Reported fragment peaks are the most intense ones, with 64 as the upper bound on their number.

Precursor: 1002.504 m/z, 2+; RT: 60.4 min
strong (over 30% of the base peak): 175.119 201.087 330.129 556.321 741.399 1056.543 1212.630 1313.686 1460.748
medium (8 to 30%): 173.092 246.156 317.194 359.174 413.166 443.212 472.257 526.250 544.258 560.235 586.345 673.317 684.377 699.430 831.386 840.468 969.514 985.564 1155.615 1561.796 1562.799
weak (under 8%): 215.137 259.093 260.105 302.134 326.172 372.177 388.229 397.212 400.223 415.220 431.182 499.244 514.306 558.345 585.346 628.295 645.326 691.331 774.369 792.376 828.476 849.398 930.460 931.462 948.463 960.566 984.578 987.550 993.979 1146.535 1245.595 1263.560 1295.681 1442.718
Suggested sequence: AEELTFTGVSEVGQPAAAAR
ID confidence: near certain
Next best: none
PTMs: none; Elemental formula: C86H138N24O31; Share of listed intensity explained: 85%; Cleavages seen: 17 of 19; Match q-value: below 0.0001; Source protein: aldehyde dehydrogenase (NAD(+)) (Pden_3211, A1B6Z8); Protein positions: 87-106; Neutral mass: 2002.993 Da; Residues whose order the peaks leave open: A1-E2, P15-A16
Ions assigned:
a2	173.09
y1	175.12
b2	201.09
LT internal	215.14
y2	246.16
EE internal	259.09
a3	302.13
y3	317.19
b3	330.13
EEL internal	372.18
y4	388.23
a4	415.22
b4	443.21
b5-H2O	526.25
b5	544.26
y6	556.32
b6-H2O	673.32
y7	684.38
b6	691.33
y8	741.40
b7-H2O	774.37
b7	792.38
b8-H2O	831.39
y9	840.47
b8	849.40
b9-H2O	930.46
b9-H2O isotope	931.46
b9	948.46
y10	969.51
y11	1056.54
b11-H2O	1146.54
y12	1155.62
y13	1212.63
b12-H2O	1245.60
y14-H2O	1295.68
y14	1313.69
y15	1460.75
y16	1561.80
y16 isotope	1562.80

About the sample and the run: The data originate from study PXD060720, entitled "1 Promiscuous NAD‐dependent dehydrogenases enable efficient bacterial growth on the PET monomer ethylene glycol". organism=Paracoccus denitrificans SD1. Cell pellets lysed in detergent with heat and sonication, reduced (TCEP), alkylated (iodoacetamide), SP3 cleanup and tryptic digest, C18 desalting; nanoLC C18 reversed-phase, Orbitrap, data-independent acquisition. Experimental condition: material: cells. Digest: trypsin. Data were collected with HCD fragmentation on Orbitrap Exploris 480.